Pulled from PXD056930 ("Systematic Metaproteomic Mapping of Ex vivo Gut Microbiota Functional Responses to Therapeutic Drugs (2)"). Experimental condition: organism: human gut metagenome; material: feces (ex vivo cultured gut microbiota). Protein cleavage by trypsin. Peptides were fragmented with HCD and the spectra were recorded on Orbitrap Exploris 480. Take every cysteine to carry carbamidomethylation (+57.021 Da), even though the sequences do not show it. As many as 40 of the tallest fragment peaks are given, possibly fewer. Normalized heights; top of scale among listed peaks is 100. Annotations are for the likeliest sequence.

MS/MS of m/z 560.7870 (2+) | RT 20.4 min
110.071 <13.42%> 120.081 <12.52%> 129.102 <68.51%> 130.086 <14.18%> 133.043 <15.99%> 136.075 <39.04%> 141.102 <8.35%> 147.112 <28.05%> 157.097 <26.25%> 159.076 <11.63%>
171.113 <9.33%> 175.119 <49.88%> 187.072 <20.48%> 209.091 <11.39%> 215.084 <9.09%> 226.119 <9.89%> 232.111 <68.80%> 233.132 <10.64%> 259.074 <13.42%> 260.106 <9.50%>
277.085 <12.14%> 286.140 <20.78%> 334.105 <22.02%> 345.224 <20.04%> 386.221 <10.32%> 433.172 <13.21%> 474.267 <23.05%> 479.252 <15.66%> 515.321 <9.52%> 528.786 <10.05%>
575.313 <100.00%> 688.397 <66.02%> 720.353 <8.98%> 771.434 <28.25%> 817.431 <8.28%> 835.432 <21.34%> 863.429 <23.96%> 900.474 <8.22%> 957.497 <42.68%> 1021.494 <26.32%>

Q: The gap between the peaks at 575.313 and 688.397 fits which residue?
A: Here the gap is 113.084, a match for leucine or isoleucine (L/I) with its residue mass of 113.084.

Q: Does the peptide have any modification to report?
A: Yes. Mods: oxidation on M4.

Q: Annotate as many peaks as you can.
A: a2+ = 129.102 | b2+ = 157.097 | int GE-CO = 159.076 | int AV = 171.113 | y1+ = 175.119 | int GE = 187.072 | int EM(+15.99)-H2O = 259.074 | int EM(+15.99) = 277.085 | b3+ = 286.140 | int GEM(+15.99) = 334.105 | y3+ = 345.224 | b4+ = 433.172 | y4+ = 474.267 | p-CH4SO++ = 528.786 | y5+ = 575.313 | y6+ = 688.397 | y7-CH4SO+ = 771.434 | y7+ = 835.432 | y8-CH4SO+ = 900.474 | y9-CH4SO+ = 957.497 | y9+ = 1021.494

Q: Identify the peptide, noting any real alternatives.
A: VGEM(+15.99)ITEAVR, confident, 99%

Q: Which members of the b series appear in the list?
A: b2, b3 and b4.

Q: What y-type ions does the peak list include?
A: y1, y3, y4, y5, y6, y7 and y9.

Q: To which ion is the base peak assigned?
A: Identity of m/z 575.313: y5+ - the last 5 residues (TEAVR), charge 1+.